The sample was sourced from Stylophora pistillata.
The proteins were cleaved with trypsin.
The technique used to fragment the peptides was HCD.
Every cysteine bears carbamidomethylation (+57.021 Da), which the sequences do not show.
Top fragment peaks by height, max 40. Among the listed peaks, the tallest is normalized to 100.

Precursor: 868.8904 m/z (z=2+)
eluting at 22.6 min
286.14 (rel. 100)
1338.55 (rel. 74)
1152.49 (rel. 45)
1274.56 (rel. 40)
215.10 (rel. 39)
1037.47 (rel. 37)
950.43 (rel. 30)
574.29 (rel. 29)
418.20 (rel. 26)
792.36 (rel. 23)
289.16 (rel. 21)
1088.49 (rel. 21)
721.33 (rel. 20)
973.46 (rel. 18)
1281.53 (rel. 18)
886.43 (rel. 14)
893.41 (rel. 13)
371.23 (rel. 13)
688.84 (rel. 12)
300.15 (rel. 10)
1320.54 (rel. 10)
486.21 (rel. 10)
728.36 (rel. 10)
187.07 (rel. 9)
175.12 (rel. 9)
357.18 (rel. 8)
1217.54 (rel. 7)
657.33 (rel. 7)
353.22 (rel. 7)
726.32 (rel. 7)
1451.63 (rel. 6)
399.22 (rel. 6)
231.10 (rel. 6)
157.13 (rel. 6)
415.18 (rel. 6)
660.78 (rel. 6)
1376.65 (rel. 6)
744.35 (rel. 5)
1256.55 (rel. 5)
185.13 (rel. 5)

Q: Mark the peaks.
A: 175.12 y1; 289.16 y2; 418.20 y3; 574.29 y5; 721.33 y6; 792.36 y7; 893.41 y8; 950.43 y9; 1037.47 y10; 1152.49 y11; 1281.53 y12; 1338.55 y13; 1451.63 y14; 726.32 y14++; 215.10 b2; 286.14 b3; 399.22 b4; 657.33 y6-CH4SO; 728.36 y7-CH4SO; 886.43 y9-CH4SO; 973.46 y10-CH4SO; 1088.49 y11-CH4SO; 1217.54 y12-CH4SO; 1274.56 y13-CH4SO; 1320.54 y13-H2O; 660.78 y13-H2O++; 371.23 a4; 157.13 internal-AL-CO; 185.13 internal-AL; 187.07 internal-DA; 300.15 internal-DAL; 357.18 internal-DALG; 415.18 internal-LGED

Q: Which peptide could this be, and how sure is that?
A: VDALGEDSGTAM[+15.9949]GVENR (almost certain, 99%)

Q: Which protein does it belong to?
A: Nucleolar protein 58 (NOP58, A0A2B4RV90), residues 391 to 407.

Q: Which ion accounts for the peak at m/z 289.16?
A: m/z: 289.16 | Ion: y2 | Description: the last 2 residues (NR), charge 1+

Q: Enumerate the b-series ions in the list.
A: b2, b3 and b4.

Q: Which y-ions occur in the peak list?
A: y1, y2, y3, y5, y6, y7, y8, y9, y10, y11, y12, y13 and y14.